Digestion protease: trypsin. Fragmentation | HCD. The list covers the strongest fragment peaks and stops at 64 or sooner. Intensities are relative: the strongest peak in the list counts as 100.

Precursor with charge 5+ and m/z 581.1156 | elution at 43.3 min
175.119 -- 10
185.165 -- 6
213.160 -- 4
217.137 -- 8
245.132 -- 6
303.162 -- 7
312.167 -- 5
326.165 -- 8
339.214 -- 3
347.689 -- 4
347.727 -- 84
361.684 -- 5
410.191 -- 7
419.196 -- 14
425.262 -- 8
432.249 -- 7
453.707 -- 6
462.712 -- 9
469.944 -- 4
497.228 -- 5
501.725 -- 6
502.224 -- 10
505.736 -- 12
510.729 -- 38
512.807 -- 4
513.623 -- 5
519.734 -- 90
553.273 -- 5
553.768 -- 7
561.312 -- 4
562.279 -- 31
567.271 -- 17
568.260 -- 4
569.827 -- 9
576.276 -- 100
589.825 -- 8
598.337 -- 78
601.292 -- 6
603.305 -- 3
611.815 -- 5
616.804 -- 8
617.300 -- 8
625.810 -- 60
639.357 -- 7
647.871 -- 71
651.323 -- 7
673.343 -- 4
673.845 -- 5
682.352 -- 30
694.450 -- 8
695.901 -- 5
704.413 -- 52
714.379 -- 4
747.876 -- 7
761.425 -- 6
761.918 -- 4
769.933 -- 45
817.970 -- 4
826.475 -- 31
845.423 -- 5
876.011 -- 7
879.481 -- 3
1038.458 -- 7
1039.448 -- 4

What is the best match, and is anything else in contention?
ELRDHADSNIVIMLVGNKSDLRHLR [confident, 99%]

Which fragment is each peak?
y1	175.119
internal IV-CO	185.165
internal IV	213.160
internal IM-CO	217.137
internal IM	245.132
b5^2	326.165
y5-NH3^2	339.214
y5^2	347.727
b6^2	361.684
b7-H2O^2	410.191
b7^2	419.196
y3	425.262
y11^3	432.249
b8-H2O^2	453.707
b8^2	462.712
y12^3	469.944
b9-H2O^2	510.729
y8^2	512.807
y13^3	513.623
b9^2	519.734
y9-NH3^2	561.312
b10-H2O^2	567.271
y9^2	569.827
b10^2	576.276
y10-NH3^2	589.825
y10^2	598.337
b11-H2O^2	616.804
b11-NH3^2	617.300
b11^2	625.810
y11-NH3^2	639.357
y11^2	647.871
b5	651.323
b12-H2O^2	673.343
b12-NH3^2	673.845
b12^2	682.352
y5	694.450
y12-NH3^2	695.901
y12^2	704.413
b13^2	747.876
y13-NH3^2	761.425
y13^2	769.933
y14-NH3^2	817.970
y14^2	826.475
y15^2	876.011
y7-NH3	879.481
b9	1038.458

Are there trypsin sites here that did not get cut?
Total missed: 3 (after R3, K18 and R22).